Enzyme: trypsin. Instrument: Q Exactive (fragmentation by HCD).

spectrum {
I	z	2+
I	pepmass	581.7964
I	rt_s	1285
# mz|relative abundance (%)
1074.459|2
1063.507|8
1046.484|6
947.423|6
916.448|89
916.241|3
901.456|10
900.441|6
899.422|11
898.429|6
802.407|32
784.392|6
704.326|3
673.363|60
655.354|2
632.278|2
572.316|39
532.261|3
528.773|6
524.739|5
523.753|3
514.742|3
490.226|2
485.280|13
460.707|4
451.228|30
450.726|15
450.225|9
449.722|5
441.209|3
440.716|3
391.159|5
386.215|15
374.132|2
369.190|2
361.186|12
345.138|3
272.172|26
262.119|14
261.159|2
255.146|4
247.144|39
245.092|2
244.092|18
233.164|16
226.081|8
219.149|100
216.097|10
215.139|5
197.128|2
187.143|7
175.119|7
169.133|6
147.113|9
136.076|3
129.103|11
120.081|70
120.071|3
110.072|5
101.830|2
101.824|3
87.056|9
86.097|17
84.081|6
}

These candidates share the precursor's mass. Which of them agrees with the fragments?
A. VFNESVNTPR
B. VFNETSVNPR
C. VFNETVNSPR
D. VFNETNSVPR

B, which is VFNETSVNPR. Matched b and y ions per candidate: 10 for A, 13 for B, 11 for C and 11 for D.

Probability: 99%
Labelled peaks:
* 87.056 = N immonium
* 120.081 = F immonium
* 175.119 = y(1)
* 216.097 = internal NE-CO
* 219.149 = a(2)
* 226.081 = internal NE-H2O
* 244.092 = internal NE
* 247.144 = b(2)
* 255.146 = y(2)-NH3
* 262.119 = internal FN
* 272.172 = y(2)
* 345.138 = internal NET
* 361.186 = b(3)
* 369.190 = y(3)-NH3
* 386.215 = y(3)
* 391.159 = internal FNE
* 449.722 = y(8)-H2O 2+
* 485.280 = y(4)
* 490.226 = b(4)
* 523.753 = y(9)-NH3 2+
* 532.261 = y(9) 2+
* 572.316 = y(5)
* 655.354 = y(6)-H2O
* 673.363 = y(6)
* 784.392 = y(7)-H2O
* 802.407 = y(7)
* 898.429 = y(8)-H2O
* 899.422 = y(8)-NH3
* 916.448 = y(8)
* 1046.484 = y(9)-NH3
* 1063.507 = y(9)